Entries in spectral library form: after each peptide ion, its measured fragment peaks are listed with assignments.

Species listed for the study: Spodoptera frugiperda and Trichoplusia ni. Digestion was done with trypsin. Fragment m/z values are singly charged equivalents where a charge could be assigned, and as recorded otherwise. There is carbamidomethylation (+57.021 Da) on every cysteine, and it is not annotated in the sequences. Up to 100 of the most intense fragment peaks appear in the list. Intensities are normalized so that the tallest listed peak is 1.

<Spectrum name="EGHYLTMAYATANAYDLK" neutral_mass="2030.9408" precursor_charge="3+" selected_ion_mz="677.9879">
<mzs>110.072 119.050 120.081 129.066 129.102 130.086 136.076 143.118 145.097 147.113 155.081 156.077 157.097 158.092 159.077 169.134 172.116 173.092 173.129 174.055 175.119 176.107 183.056 183.149 185.128 186.087 187.072 187.144 196.145 197.129 199.180 200.140 201.124 207.113 214.155 215.139 217.136 218.136 221.128 226.119 227.175 228.134 231.114 235.109 243.133 244.166 245.131 246.130 249.123 249.160 257.125 260.197 287.136 300.158 306.119 318.146 324.130 350.135 358.178 375.225 429.209 434.710 459.200 464.178 469.181 487.194 538.289 548.284 572.284 600.277 609.329 616.294 663.315 665.304 683.314 692.383 701.325 706.340 723.367 737.349 751.410 762.384 794.405 814.360 814.516 832.366 868.411 869.416 875.409 877.413 885.392 895.453 903.403 948.487 949.469 966.489 992.433 1066.469 1107.459 1112.538</mzs>
<intensities>0.17 0.04 0.28 0.04 0.18 0.07 1.00 0.02 0.07 0.15 0.05 0.04 0.03 0.03 0.04 0.04 0.05 0.07 0.03 0.03 0.11 0.09 0.06 0.03 0.03 0.08 0.04 0.05 0.03 0.08 0.04 0.06 0.07 0.09 0.10 0.04 0.22 0.03 0.09 0.05 0.02 0.05 0.02 0.05 0.03 0.03 0.08 0.03 0.04 0.02 0.04 0.19 0.03 0.04 0.03 0.04 0.10 0.04 0.04 0.08 0.03 0.02 0.04 0.04 0.03 0.07 0.09 0.06 0.03 0.08 0.06 0.03 0.05 0.04 0.10 0.03 0.08 0.03 0.13 0.04 0.10 0.04 0.13 0.09 0.03 0.10 0.04 0.08 0.06 0.07 0.08 0.17 0.32 0.03 0.03 0.10 0.03 0.04 0.10 0.05</intensities>
<label>"imm H" "" "" "" "y1-H2O" "y1-NH3" "imm Y" "" "int(AT-CO)" "y1" "int(AT-H2O)" "" "" "int(AN-CO)" "a2" "" "" "int(AT)" "" "" "" "" "" "" "" "int(AN)" "b2" "int(LT-CO)" "" "int(LT-H2O)" "" "" "" "int(AY-CO)" "" "int(LT)" "" "" "" "" "" "" "" "int(AY)" "" "" "" "" "" "" "int(ANA)" "y2" "int(TAN)" "" "b3-H2O" "" "b3" "int(AYD)" "" "y3" "" "" "a4" "int(NAYD)" "b4-H2O" "b4" "y4" "" "a5" "b5" "y5" "" "" "" "b6-H2O" "" "b6" "y6-NH3" "y6" "" "" "" "y7" "b7-H2O" "" "b7" "" "" "a8" "" "b8-H2O" "y8" "b8" "y9-H2O" "y9-NH3" "y9" "" "b9" "" ""</label>
</Spectrum>
Estimated probability: 0.99

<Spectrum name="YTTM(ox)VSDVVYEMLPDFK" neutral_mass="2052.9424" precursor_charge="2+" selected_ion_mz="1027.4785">
<mzs>110.072 115.087 120.081 129.102 130.087 133.061 136.076 147.113 150.055 157.097 167.082 169.133 175.119 183.113 183.149 185.092 192.102 195.077 197.128 199.180 201.124 202.119 211.144 212.103 213.087 214.053 216.098 219.116 227.066 227.103 227.175 230.079 230.113 231.080 237.123 244.093 247.109 249.090 265.118 276.171 293.113 294.181 302.136 304.130 316.092 330.146 348.156 350.138 358.141 360.156 366.166 375.167 392.180 401.218 409.208 414.273 424.149 441.200 477.181 480.319 488.249 495.185 506.261 513.199 514.299 522.234 523.222 540.248 548.258 550.222 561.288 619.347 635.312 636.308 649.289 656.326 675.296 693.310 704.344 731.400 750.393 751.378 824.354 844.476 879.430 1034.464 1040.601 1042.496 1043.482 1044.498 1141.554 1143.570 1153.677 1234.577 1240.629 1333.651 1442.684 1444.699 1446.733 1656.880</mzs>
<intensities>0.04 0.03 0.28 0.18 0.06 0.06 0.34 0.14 0.04 0.03 0.06 0.05 0.11 0.05 0.09 0.13 0.07 0.03 0.06 0.03 0.06 0.03 0.09 0.06 0.20 0.10 0.03 0.10 0.03 0.04 0.03 0.03 0.08 0.08 0.08 0.20 0.18 0.24 0.12 0.06 0.07 0.63 0.05 0.04 0.04 0.15 0.29 0.04 0.04 0.14 0.05 0.04 0.11 0.12 0.07 0.04 0.07 0.04 0.04 0.03 0.10 0.09 1.00 0.06 0.03 0.04 0.07 0.04 0.05 0.04 0.04 0.14 0.03 0.04 0.03 0.03 0.03 0.10 0.06 0.06 0.07 0.03 0.06 0.06 0.09 0.03 0.37 0.05 0.07 0.03 0.11 0.03 0.05 0.05 0.03 0.03 0.06 0.04 0.03 0.10</intensities>
<label>"" "" "imm F" "y1-H2O" "y1-NH3" "" "imm Y" "y1" "" "" "" "" "" "" "int(LP-CO)" "int(PD-CO)" "" "" "" "" "" "" "int(LP)" "" "int(PD)" "" "" "" "" "" "" "" "" "int(TM(ox)-H2O)" "a2" "" "b2-H2O" "int(TM(ox))" "b2" "y2-H2O" "int(YE)" "y2" "int(VSD)" "" "" "" "b3-H2O" "int(TTM(ox))" "" "int(PDF)" "b3" "" "y3-NH3" "" "y3" "" "" "" "" "" "y4-H2O" "b4-H2O" "y4" "b4" "" "" "int(VYEM)" "" "" "" "" "y5" "" "" "" "" "" "" "" "" "y6" "" "" "" "y7" "" "" "y8" "" "" "y9" "" "" "" "y10" "" "y12" "" "" ""</label>
</Spectrum>
Estimated probability: 0.99

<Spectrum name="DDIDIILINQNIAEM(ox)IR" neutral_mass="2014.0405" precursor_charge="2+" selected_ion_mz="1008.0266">
<mzs>110.072 111.044 120.081 129.102 130.086 133.086 136.076 147.113 169.097 171.113 175.119 183.055 183.113 183.150 185.056 199.180 201.123 203.067 211.144 212.103 213.088 227.102 227.175 228.135 229.118 231.061 242.151 243.108 253.093 272.172 282.107 288.203 298.140 299.123 316.151 340.162 342.202 344.146 354.178 358.210 371.242 375.202 381.179 411.223 412.210 429.239 435.243 439.190 441.162 455.288 457.231 458.169 459.172 500.288 526.251 527.238 544.262 554.242 564.284 570.134 570.310 571.321 572.256 602.256 635.319 640.320 657.345 667.332 684.404 685.339 713.316 748.404 780.407 798.437 862.448 876.490 903.455 926.503 990.502 1023.522 1040.548 1087.528 1104.547 1109.596 1136.601 1153.633 1155.661 1171.600 1185.624 1217.630 1219.621 1249.706 1259.657 1266.719 1330.718 1375.688 1379.804 1443.802</mzs>
<intensities>0.05 0.01 0.10 0.05 0.02 0.06 0.05 0.05 0.01 0.01 0.16 0.04 0.01 0.03 0.01 0.04 0.09 0.02 0.02 0.01 0.02 0.01 0.07 0.02 0.17 0.12 0.02 0.02 0.02 0.03 0.04 0.05 0.02 0.03 0.03 0.02 0.14 0.21 0.02 0.02 0.03 0.02 0.06 0.03 0.03 0.04 0.04 0.03 0.03 0.06 0.09 0.03 0.58 0.02 0.02 0.10 0.09 0.04 0.05 0.02 0.03 0.06 0.35 0.02 0.08 0.04 0.02 0.03 0.02 0.17 0.02 0.02 0.02 0.10 0.05 0.01 0.02 0.06 0.06 0.02 0.36 0.02 0.24 0.01 0.02 0.24 0.01 1.00 0.02 0.12 0.02 0.01 0.02 0.33 0.15 0.04 0.19 0.04</intensities>
<label>"" "" "" "" "" "" "" "" "" "" "y1" "" "" "" "" "int(II-CO)" "int(DI-CO)" "a2" "" "" "" "" "int(II)" "int(IN)" "int(DI)" "b2" "" "int(NQ)" "" "" "" "y2" "" "" "a3" "" "int(IDI)" "b3" "" "" "y3-CH4SO" "" "" "" "" "" "y3" "" "b4-H2O" "int(IDII)" "int(DIDI)" "" "b4" "" "" "" "y9-NH3 2+" "b5-H2O" "y4" "" "" "y5-CH4SO" "b5" "" "y5" "" "y11-NH3 2+" "b6-H2O" "y6-CH4SO" "b6" "" "y6" "b7-H2O" "" "y7" "" "" "y8-CH4SO" "y8" "" "y9-CH4SO" "y9-NH3" "y9" "" "" "y10-CH4SO" "" "" "" "y10" "" "" "" "y11-CH4SO" "y11" "" "y12-CH4SO" "y12"</label>
</Spectrum>
Estimated probability: 0.99

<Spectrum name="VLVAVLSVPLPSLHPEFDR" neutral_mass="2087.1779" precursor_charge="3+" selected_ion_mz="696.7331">
<mzs>110.072 120.081 129.103 130.086 136.076 143.118 147.113 155.081 158.092 159.092 159.113 165.055 166.086 167.082 169.134 171.113 173.129 174.055 175.119 182.081 183.055 183.149 185.092 185.165 187.108 197.128 199.180 201.123 202.051 211.144 213.160 223.108 225.159 227.103 233.092 233.165 242.151 251.103 257.140 267.207 269.113 270.181 280.166 282.181 284.161 284.197 285.135 312.228 320.124 333.118 339.202 353.219 355.271 361.182 369.249 374.171 381.250 383.265 396.228 407.238 433.209 435.236 437.217 446.202 452.283 453.226 480.320 482.333 490.232 496.349 533.333 551.355 566.312 588.309 614.294 632.398 637.292 645.374 663.309 680.356 703.435 727.378 736.362 800.365 814.474 831.493 864.425 898.418 913.451 923.433 944.575 977.513 983.510 1000.480 1011.504 1079.525 1097.538 1144.698 1210.622 1307.675</mzs>
<intensities>0.09 0.19 0.04 0.02 0.22 0.04 0.04 0.02 0.02 0.03 0.04 0.03 0.03 0.02 0.02 0.11 0.05 0.12 0.15 0.17 0.13 0.18 0.04 0.22 0.03 0.03 0.03 0.09 0.03 0.09 0.36 0.08 0.03 0.03 0.02 0.02 0.03 0.06 0.05 0.03 0.20 0.14 0.03 0.10 0.03 0.10 0.08 0.15 0.08 0.04 0.04 0.06 0.05 0.04 0.03 0.02 0.03 0.19 0.02 0.04 0.02 0.05 0.02 0.03 0.04 0.02 0.02 0.04 0.03 0.02 0.03 0.03 0.06 0.02 0.03 0.03 0.06 0.03 0.27 0.06 0.06 0.03 0.05 0.14 0.03 0.05 0.06 0.23 0.03 0.03 0.08 0.03 0.04 0.04 0.10 0.03 1.00 0.02 0.10 0.49</intensities>
<label>"imm H" "imm F" "" "" "" "int(VA-CO)" "" "" "y1-NH3" "" "int(SV-CO)" "" "" "int(PS-H2O)" "int(VP-CO)" "int(VA)" "int(LS-CO)" "" "y1" "" "" "int(PL-CO)" "int(PS)" "a2" "int(SV)" "int(VP)" "" "int(LS)" "" "int(PL)" "b2" "" "" "int(PE)" "" "" "" "" "" "" "" "int(VAV)" "" "" "int(SVP)" "int(LVA)" "" "b3" "" "" "" "" "a4" "" "" "int(PEF)" "" "b4" "" "" "" "int(PSLH)" "y3" "" "" "" "" "b5" "" "" "" "" "" "" "" "" "" "int(PLPSLH)" "y5" "" "" "" "" "y6" "" "" "" "" "y7" "" "" "" "" "y8" "" "y9-H2O" "y9" "" "y10" "y11"</label>
</Spectrum>
Estimated probability: 0.99

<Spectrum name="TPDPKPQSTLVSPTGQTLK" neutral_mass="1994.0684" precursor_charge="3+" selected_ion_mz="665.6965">
<mzs>110.072 115.087 129.102 130.087 131.082 133.043 136.076 147.113 157.097 159.077 159.113 169.097 169.134 171.077 171.113 183.149 185.092 185.165 187.108 187.144 197.129 199.108 200.139 204.134 211.144 213.087 215.139 225.098 226.119 226.155 253.093 258.145 273.156 275.172 282.181 284.159 287.134 312.190 313.151 314.134 336.131 361.245 364.166 384.188 386.203 404.215 435.200 436.213 454.231 467.226 483.299 485.236 503.286 515.280 536.251 539.284 546.325 564.237 572.262 575.257 580.320 593.269 598.317 621.338 639.344 647.374 667.343 673.282 706.354 726.415 744.425 748.437 752.431 764.398 788.290 813.446 817.384 831.457 833.411 835.396 851.427 916.449 919.493 930.529 931.357 931.549 934.462 952.474 1018.435 1020.539 1028.409 1037.564 1043.609 1045.432 1047.556 1065.558 1113.490 1133.625 1230.677 1681.948</mzs>
<intensities>0.07 0.07 0.23 0.09 0.05 0.05 0.05 0.16 0.07 0.12 0.04 0.09 0.11 0.04 0.18 0.20 0.10 0.05 0.06 0.08 0.17 0.19 0.04 0.12 0.09 0.20 0.10 0.05 0.14 0.14 0.04 0.10 0.04 0.05 0.04 0.04 0.06 0.06 0.04 0.17 0.09 0.09 0.34 0.10 0.05 0.04 0.11 0.06 0.04 0.06 0.08 0.05 0.07 0.06 0.09 0.06 0.17 0.08 0.04 0.05 0.04 0.39 0.06 0.05 0.07 0.19 0.04 0.04 0.28 0.07 1.00 0.15 0.08 0.07 0.07 0.11 0.11 0.75 0.08 0.26 0.05 0.20 0.07 0.17 0.04 0.07 0.33 0.24 0.06 0.23 0.14 0.11 0.05 0.35 0.09 0.23 0.06 0.07 0.12 0.04</intensities>
<label>"" "" "y1-H2O" "y1-NH3" "" "" "" "y1" "" "" "" "" "" "" "a2" "" "" "" "" "" "" "b2" "" "" "" "" "" "" "" "" "" "" "" "" "" "int(VSP)" "int(TGQ)" "" "int(PQS)" "b3" "" "y3" "" "int(PTGQ)" "" "" "" "" "" "" "" "int(PTGQT)" "" "" "" "b5" "y5" "" "" "" "" "" "int(PTGQTL)" "" "int(PKPQST)" "y6" "" "" "" "y7-H2O" "y7" "" "" "b7" "" "y8-H2O" "" "y8" "b8-H2O" "" "b8" "" "" "y9" "" "" "b9-H2O" "b9" "" "" "" "a10" "y10" "" "b10-H2O" "b10" "" "" "" "y16"</label>
</Spectrum>
Estimated probability: 0.99

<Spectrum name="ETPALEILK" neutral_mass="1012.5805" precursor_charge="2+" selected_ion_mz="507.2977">
<mzs>110.072 112.076 120.081 127.087 127.123 129.102 130.050 130.065 130.086 136.076 140.071 141.102 143.118 147.113 154.123 156.077 157.133 158.081 158.093 159.092 167.082 168.066 169.097 169.133 171.113 173.129 175.119 183.113 183.149 185.092 185.128 185.165 187.108 187.144 191.118 196.144 197.129 199.108 199.181 200.139 201.123 203.103 211.108 211.144 213.087 213.160 215.103 215.139 224.140 227.103 227.176 228.134 229.119 231.097 233.165 235.109 237.137 242.150 242.187 243.133 249.098 249.160 260.197 282.181 288.203 292.129 310.140 314.172 342.156 356.217 361.246 365.220 373.281 381.176 383.229 393.212 411.224 427.256 432.282 457.183 484.317 496.313 502.324 524.309 536.310 590.300 601.321 609.401 615.407 637.392 651.337 657.299 686.445 703.375 758.346 775.459 783.498 790.414 801.480 802.446</mzs>
<intensities>0.24 0.03 0.43 0.03 0.03 0.34 0.02 0.02 0.28 0.16 0.48 0.28 0.07 0.48 0.02 0.12 0.05 0.19 0.03 0.07 0.06 0.04 0.30 0.05 0.05 0.03 0.13 0.09 0.06 0.39 0.07 0.04 0.24 0.02 0.02 0.06 0.07 0.02 0.05 0.03 0.06 0.26 0.02 0.04 0.15 0.02 0.03 0.07 0.03 0.03 0.02 0.04 0.03 0.09 0.03 0.03 0.03 0.06 0.04 0.15 0.02 0.02 0.24 0.14 0.05 0.05 0.09 0.10 0.05 0.13 0.02 0.04 0.13 0.05 0.06 0.03 0.44 0.08 0.02 0.02 0.04 0.08 0.13 0.28 0.03 0.02 0.05 0.03 0.34 0.04 0.04 0.02 0.46 0.08 0.02 0.05 1.00 0.03 0.04 0.02</intensities>
<label>"" "" "" "" "" "y1-H2O" "" "" "y1-NH3" "" "" "" "" "y1" "" "" "" "" "" "" "" "" "" "" "" "" "" "" "" "" "" "" "" "" "" "" "" "" "" "" "" "a2" "" "" "b2-H2O" "" "" "" "" "" "" "" "" "b2" "" "" "" "" "y2-H2O" "" "" "" "y2" "int(PAL)" "" "" "b3-H2O" "int(ALE)" "" "int(LEI)" "" "" "y3" "b4-H2O" "int(TPAL)" "" "int(PALE)" "int(ALEI)" "" "" "y4-H2O" "" "y4" "int(PALEI)" "" "" "" "" "y5" "int(PALEIL)" "" "" "y6" "" "" "" "y7" "" "" ""</label>
</Spectrum>
Estimated probability: 0.99